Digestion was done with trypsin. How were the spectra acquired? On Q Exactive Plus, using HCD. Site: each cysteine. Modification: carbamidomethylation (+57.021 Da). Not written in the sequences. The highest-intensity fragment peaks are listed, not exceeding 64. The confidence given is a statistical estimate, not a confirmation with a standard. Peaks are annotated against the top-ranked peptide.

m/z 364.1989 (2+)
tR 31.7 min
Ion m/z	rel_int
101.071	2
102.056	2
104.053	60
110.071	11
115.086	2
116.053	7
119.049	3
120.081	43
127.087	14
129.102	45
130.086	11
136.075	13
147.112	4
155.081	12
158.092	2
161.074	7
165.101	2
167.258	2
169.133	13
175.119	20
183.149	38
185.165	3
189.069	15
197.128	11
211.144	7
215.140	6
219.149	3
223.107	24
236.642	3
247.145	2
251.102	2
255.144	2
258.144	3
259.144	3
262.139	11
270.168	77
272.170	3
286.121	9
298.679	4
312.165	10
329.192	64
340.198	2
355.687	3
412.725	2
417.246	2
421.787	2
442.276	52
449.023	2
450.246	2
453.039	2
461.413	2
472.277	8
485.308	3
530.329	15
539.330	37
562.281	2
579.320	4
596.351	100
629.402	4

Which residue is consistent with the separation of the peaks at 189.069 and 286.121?
The spacing comes out at 97.052. That corresponds to proline (P), residue mass 97.053.

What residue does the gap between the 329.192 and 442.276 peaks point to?
Subtraction gives 113.084, which matches the residue mass of leucine or isoleucine (L/I) (113.084).

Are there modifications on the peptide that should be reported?
The answer is no.

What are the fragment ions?
175.119 y1 +R; 272.170 y2 +P; 329.192 y3 +G; 442.276 y4 +L; 539.330 y5 +P; 270.168 y5^2; 596.351 y6 +G; 298.679 y6^2; 189.069 b2 +MG; 286.121 b3 +P; 158.092 y1-17; 255.144 y2-17; 312.165 y3-17; 579.320 y6-17; 161.074 a2; 355.687 prec-17^2; 127.087 int. GP-28; 155.081 int. GP; 183.149 int. PL-28; 211.144 int. PL; 104.053 immonium M

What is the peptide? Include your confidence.
1. MGPLGPR (prob. 99%)

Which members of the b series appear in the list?
b2 and b3.

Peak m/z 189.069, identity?
Ion: b2. m/z: 189.069. Corresponds to the first 2 residues (MG), charge 1+.

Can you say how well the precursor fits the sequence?
Referenced to the computed m/z of 364.1996, the error is -2.0 ppm.

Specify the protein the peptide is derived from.
Collagen alpha-2(V) chain (COL5A2, P05997), residues 332 to 338.